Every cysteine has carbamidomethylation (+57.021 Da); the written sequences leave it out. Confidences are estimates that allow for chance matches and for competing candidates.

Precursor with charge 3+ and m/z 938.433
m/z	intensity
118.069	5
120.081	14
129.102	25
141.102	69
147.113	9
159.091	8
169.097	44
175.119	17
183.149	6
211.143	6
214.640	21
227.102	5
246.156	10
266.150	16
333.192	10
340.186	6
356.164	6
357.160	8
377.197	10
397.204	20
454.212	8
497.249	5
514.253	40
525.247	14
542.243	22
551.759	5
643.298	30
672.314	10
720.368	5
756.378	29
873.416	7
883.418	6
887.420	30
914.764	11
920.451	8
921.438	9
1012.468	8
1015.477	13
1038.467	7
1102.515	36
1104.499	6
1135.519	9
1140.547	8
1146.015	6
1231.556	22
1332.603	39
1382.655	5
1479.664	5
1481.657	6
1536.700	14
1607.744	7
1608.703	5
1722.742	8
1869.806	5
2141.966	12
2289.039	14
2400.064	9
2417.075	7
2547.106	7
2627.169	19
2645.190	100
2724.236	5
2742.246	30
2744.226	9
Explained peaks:
120.081,immonium F
141.102,a2
169.097,b2
175.119,y1
246.156,y2
266.150,b3
333.192,internal-GKF
357.160,internal-PMQ
377.197,y3
454.212,internal-PPMQ
497.249,a5
514.253,y4
525.247,b5
551.759,y9²⁺
643.298,y5
672.314,b6
756.378,y6
887.420,y7
1015.477,y8
1102.515,y9
1231.556,y10
1332.603,y11
1479.664,y12
1536.700,y13
1607.744,y14
1722.742,y15
1869.806,y16
2141.966,y19
2289.039,y20
2400.064,y21-NH3
2417.075,y21
2627.169,y23-H2O
2645.190,y23
2724.236,y24-H2O
2742.246,y24
Rank 1: APPMQFSGKFDAGFTESQMLEHMAR
Probability correct: 99%
Modified residues: none; Monoisotopic mass: 2812.2771 Da; Share of listed intensity explained: 73%; Protein match: Glycine cleavage system P protein (LOC100845191, I1HQW3); Observed mass: 2812.277 Da

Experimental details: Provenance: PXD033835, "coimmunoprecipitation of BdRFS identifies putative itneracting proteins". The sample was taken from Brachypodium distachyon. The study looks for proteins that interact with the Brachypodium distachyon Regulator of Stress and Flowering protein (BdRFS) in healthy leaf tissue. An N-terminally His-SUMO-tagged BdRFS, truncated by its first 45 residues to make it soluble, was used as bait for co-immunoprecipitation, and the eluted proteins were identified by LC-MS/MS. Recorded for this sample: material: leaf; health: healthy; extract: co-immunoprecipitation eluate, in-gel trypsin digest. Digestion: trypsin. Analysis was carried out on Q Exactive HF. Fragments with a clear isotope pattern were recalculated as singly charged ions.